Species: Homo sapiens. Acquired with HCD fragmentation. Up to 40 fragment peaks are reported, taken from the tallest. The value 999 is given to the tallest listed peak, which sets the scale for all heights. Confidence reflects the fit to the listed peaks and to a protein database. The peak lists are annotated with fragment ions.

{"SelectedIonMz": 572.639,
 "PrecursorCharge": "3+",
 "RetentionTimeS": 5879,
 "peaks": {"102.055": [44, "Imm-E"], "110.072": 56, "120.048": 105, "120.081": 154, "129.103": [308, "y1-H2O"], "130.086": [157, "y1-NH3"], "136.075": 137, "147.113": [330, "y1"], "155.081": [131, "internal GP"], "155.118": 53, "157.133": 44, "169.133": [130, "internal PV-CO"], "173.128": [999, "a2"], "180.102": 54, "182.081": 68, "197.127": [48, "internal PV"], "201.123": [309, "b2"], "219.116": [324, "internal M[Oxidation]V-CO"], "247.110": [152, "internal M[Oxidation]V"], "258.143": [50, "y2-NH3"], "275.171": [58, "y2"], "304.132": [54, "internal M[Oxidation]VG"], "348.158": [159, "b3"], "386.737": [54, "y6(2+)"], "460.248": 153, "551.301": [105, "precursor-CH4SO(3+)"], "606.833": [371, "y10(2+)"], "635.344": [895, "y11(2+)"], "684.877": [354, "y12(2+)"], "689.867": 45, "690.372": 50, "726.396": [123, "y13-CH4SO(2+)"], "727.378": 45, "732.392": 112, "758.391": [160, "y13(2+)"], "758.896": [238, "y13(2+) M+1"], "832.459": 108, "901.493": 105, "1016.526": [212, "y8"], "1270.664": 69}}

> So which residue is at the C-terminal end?
The residue is lysine (K).

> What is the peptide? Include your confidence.
SLM[Oxidation]VGPVDEVRELQK (confidence 0.99)

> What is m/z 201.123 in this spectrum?
mz=201.123; ion=b2; description=the first 2 residues (SL), charge 1+

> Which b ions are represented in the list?
b2 and b3.

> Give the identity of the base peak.
m/z 173.128 represents a2, namely the first 2 residues (SL), charge 1+, minus CO.

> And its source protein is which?
Cathepsin D (CTSD, P07339), residues 299 to 313.